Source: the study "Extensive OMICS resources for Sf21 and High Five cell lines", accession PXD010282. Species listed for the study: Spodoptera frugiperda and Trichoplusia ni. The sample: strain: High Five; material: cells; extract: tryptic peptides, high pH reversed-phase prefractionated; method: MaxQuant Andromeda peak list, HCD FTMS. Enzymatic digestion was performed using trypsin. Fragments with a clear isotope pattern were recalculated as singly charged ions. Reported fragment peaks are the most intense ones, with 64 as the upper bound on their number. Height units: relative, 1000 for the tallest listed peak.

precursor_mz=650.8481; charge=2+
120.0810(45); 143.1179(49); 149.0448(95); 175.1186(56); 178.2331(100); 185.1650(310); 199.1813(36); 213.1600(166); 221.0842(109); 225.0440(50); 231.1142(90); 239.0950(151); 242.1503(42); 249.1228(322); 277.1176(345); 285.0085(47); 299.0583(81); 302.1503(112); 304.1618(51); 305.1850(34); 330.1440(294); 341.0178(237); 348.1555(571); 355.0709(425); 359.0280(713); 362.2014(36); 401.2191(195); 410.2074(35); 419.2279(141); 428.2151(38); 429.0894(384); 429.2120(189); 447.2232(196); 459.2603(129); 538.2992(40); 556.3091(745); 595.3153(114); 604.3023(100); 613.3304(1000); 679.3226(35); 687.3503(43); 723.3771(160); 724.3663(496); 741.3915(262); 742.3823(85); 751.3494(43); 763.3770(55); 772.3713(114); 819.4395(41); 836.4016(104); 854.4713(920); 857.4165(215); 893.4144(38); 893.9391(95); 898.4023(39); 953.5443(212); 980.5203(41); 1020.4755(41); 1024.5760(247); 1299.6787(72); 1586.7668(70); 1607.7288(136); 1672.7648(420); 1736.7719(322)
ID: EFAVIQGPPGTGK
P(correct): 99%
PTMs: none | Elemental formula: C59H93N15O18 | Monoisotopic mass: 1299.6823 Da | Explained intensity: 58% | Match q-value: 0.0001 | Measured neutral mass: 1299.682 Da | Order not shown by the fragments: E1-F2, T11-K13
Peaks accounted for: 305.1850: y3 | 362.2014: y4 | 459.2603: y5 | 556.3091: y6 | 613.3304: y7 | 741.3915: y8 | 854.4713: y9 | 953.5443: y10 | 1024.5760: y11 | 277.1176: b2 | 348.1555: b3 | 447.2232: b4 | 538.2992: y6-H2O | 595.3153: y7-H2O | 723.3771: y8-H2O | 724.3663: y8-NH3 | 419.2279: y9-NH3++ | 330.1440: b3-H2O | 429.2120: b4-H2O | 249.1228: a2 | 185.1650: int VI-CO | 213.1600: int VI | 242.1503: int IQ | 120.0810: imm(F)